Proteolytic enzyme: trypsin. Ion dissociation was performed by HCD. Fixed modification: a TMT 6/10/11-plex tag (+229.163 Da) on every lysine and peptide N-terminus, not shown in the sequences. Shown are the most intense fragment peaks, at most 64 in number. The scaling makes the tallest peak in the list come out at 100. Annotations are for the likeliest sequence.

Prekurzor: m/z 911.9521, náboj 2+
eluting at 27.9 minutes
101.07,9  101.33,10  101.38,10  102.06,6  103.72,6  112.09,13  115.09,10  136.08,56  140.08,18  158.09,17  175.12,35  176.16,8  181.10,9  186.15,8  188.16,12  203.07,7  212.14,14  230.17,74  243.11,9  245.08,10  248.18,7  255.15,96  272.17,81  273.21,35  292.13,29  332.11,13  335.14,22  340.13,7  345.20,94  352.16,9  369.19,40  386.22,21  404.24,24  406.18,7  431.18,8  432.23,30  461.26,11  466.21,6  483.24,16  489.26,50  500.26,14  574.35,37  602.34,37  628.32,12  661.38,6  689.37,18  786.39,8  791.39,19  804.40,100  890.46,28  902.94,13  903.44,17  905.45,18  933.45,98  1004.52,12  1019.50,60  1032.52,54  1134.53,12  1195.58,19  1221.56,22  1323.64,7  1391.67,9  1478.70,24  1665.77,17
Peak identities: y1 +R = 175.12 | y2 +P = 272.17 | y3 +N = 386.22 | y4 +N = 500.26 | y5 +Q = 628.32 | y6 +Y = 791.39 | y7 +V = 890.46 | y8 +E = 1019.50 | y9 +D = 1134.53 | y10 +S = 1221.56 | y12 +GL = 1391.67 | y13 +S = 1478.70 | b1 +D = 345.20 | b2 +S = 432.23 | b3 +G = 489.26 | b4 +L = 602.34 | b5 +S = 689.37 | b6 +D = 804.40 | b7 +E = 933.45 | b8 +V = 1032.52 | b9 +Y = 1195.58 | b10 +Q = 1323.64 | y1-17 = 158.09 | y2-17 = 255.15 | y3-17 = 369.19 | y4-17 = 483.24 | b6-18 = 786.39 | a2 = 404.24 | a3 = 461.26 | a4 = 574.35 | a5 = 661.38 | a7 = 905.45 | a8 = 1004.52 | p-18^2 = 902.94 | p-17^2 = 903.44 | int. SD = 203.07 | int. QN = 243.11 | int. DE = 245.08 | int. YQ = 292.13 | int. SDE = 332.11 | int. YQN = 406.18 | int. SDEV = 431.18 | immonium Q = 101.07 | immonium E = 102.06 | immonium R-17 = 112.09 | immonium Y = 136.08 | tag ion = 230.17
Assignment: DSGLSDEVYQNNPR
Match probability: 99%
Modifications: only the fixed ones | Molecular formula: C73[13C]4H120N21[15N]O29 | Calculated monoisotopic mass: 1821.8696 Da | Error: +11.0 ppm | Cleavages seen: 13 of 13 | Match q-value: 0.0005 | Stretches of unproven order: none